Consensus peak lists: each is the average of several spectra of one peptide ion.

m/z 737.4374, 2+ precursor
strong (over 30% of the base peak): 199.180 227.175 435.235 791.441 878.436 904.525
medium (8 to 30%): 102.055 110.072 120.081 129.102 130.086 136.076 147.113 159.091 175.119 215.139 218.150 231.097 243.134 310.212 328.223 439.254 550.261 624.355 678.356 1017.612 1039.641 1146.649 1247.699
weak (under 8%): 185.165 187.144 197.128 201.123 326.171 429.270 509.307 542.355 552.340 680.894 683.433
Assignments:
| m/z | ion |
|---|---|
| 102.06 | imm E |
| 136.08 | imm Y |
| 175.12 | y_1 |
| 187.14 | int. LT-28 |
| 197.13 | int. LT-18 |
| 199.18 | a_2 |
| 215.14 | int. LT |
| 227.18 | b_2 |
| 231.10 | int. TE |
| 243.13 | int. EI |
| 310.21 | b_3-18 |
| 328.22 | b_3 |
| 435.24 | y_3 |
| 439.25 | b_4-18 |
| 509.31 | y_8^2 |
| 550.26 | y_4 |
| 552.34 | b_5-18 |
| 624.36 | y_10^2 |
| 678.36 | y_5 |
| 680.89 | y_11^2 |
| 683.43 | b_6 |
| 791.44 | y_6 |
| 904.53 | y_7 |
| 1017.61 | y_8 |
| 1039.64 | b_9 |
| 1146.65 | y_9 |
| 1247.70 | y_10 |
Proposed peptide: LLTEIIIKDPYR
Conf.: 0.99
Other possibilities: none
PTMs: none
Monoisotopic mass: 1472.8603 Da
Share of listed intensity explained: 75%
Bond coverage: 10 of 11
Source protein: Uncharacterized protein YgfM (ygfM, P64557)
Residues: 148-159
Species: Escherichia coli

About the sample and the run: The origin of the sample is Escherichia coli. Acquired with HCD fragmentation.